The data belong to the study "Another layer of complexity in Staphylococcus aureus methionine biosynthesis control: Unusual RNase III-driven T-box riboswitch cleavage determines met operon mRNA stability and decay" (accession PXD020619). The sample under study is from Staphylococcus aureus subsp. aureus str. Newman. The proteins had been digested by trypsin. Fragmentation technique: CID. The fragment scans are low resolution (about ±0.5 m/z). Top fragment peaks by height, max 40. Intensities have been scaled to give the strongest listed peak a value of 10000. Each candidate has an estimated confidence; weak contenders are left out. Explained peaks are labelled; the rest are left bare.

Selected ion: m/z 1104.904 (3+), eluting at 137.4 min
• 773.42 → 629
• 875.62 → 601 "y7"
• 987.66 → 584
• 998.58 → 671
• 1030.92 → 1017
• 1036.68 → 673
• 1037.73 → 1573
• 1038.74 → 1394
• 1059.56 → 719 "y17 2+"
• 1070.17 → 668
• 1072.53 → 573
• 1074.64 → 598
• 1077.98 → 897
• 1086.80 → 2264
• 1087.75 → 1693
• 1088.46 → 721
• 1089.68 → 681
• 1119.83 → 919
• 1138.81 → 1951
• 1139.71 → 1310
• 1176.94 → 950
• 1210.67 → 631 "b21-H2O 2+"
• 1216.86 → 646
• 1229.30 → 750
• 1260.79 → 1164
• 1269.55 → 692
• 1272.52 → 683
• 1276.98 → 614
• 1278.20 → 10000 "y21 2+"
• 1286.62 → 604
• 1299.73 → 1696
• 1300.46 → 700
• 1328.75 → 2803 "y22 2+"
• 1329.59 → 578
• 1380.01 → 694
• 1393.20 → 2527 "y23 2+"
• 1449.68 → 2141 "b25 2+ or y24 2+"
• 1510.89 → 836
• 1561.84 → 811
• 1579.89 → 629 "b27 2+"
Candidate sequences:
1) DLSVIETPPENR(+10.01)FPVQTYVLEQNMSFIK(+8.01)	probable
Mods: a heavy SILAC label on R12 and a heavy SILAC label on K28; Formula: C137[13C]12H232N30[15N]6O46S; Theoretical neutral mass: 3311.6867 Da; Backbone bonds with an ion: 6 of 27; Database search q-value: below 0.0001; From protein: Transcription-repair-coupling factor (mfd, Q99WA0); Residues: 790-817; Neutral mass: 3311.690 Da; Residues the ladder does not order: D1-I5, P8-N11, R12-E21, Q22-I27